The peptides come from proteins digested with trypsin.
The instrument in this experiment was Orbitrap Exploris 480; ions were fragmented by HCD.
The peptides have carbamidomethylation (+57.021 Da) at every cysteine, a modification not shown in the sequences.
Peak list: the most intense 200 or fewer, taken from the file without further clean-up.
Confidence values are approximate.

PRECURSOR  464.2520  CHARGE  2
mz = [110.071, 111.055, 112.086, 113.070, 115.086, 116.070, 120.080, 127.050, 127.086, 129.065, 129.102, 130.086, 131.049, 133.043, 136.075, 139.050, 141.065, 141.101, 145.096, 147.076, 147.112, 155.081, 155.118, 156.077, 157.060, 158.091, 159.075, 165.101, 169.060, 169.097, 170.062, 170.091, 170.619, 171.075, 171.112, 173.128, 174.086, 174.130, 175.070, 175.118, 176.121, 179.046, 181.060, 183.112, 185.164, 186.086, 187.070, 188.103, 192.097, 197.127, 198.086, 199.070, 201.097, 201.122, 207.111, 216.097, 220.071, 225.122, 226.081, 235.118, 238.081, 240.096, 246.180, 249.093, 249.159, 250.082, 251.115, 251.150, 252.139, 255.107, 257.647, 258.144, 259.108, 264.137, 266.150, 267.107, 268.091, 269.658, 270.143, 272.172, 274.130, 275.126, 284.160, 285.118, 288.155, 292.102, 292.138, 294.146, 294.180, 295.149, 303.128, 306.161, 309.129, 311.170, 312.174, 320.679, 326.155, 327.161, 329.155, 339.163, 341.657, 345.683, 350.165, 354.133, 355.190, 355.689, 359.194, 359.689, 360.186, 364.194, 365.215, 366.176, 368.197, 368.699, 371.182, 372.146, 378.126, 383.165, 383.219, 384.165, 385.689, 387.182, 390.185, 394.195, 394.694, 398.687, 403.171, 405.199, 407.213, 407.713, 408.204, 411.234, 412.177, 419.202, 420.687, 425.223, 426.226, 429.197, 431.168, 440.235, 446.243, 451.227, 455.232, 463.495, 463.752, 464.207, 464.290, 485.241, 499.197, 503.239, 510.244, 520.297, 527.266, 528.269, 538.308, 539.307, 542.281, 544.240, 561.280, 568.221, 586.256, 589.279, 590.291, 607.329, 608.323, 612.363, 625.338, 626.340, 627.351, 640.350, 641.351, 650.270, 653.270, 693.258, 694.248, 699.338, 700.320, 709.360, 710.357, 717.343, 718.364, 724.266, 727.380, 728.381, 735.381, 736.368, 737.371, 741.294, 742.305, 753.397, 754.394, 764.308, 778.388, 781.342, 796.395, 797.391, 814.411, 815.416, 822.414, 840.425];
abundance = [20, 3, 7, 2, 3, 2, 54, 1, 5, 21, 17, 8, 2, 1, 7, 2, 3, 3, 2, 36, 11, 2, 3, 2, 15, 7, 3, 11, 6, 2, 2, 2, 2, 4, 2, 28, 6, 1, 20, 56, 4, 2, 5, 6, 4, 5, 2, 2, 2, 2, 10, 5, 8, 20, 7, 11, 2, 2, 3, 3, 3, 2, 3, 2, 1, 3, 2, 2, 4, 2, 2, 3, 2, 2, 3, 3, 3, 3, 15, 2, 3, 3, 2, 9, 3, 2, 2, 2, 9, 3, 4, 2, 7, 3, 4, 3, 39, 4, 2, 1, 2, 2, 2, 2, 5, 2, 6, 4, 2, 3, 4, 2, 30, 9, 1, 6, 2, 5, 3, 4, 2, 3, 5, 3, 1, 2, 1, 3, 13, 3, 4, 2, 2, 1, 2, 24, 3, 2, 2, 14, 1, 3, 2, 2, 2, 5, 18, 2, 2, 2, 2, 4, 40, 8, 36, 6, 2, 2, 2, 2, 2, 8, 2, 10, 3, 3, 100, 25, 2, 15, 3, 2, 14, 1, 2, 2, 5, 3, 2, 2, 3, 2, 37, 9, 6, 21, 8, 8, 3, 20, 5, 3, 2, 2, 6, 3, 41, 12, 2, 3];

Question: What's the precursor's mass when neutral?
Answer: It comes to 926.489 Da, via (m/z − 1.00728) × 2.

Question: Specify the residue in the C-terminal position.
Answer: The residue is arginine (R).

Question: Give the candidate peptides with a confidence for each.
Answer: ISSLSGAHR
Match confidence: 99%
Alternative assignments: none in contention

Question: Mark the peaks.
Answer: 175.118 y1, 814.411 y8, 527.266 y5, 727.380 y7, 173.128 a2, 110.071 immonium H, 201.122 b2, 270.143 b3-H2O, 640.350 y6, 440.235 y4, 815.416 y8 isotope, 216.097 int. SGA, 198.086 int. SGA-H2O, 728.381 y7 isotope, 528.269 y5 isotope, 158.091 y1-NH3, 112.086 immonium R-NH3, 183.112 b2-H2O, 796.395 y8-H2O, 735.381 b8-H2O, 355.190 y7-H2O++, 176.121 y1 isotope, 312.174 y2, 364.194 y7++, 288.155 b3, 258.144 int. LSG, 320.679 y6++, 295.149 y2-NH3, 641.351 y6 isotope, 264.137 y5++, 510.244 y5-NH3, 355.689 y7-H2O++ isotope, 174.130 a2 isotope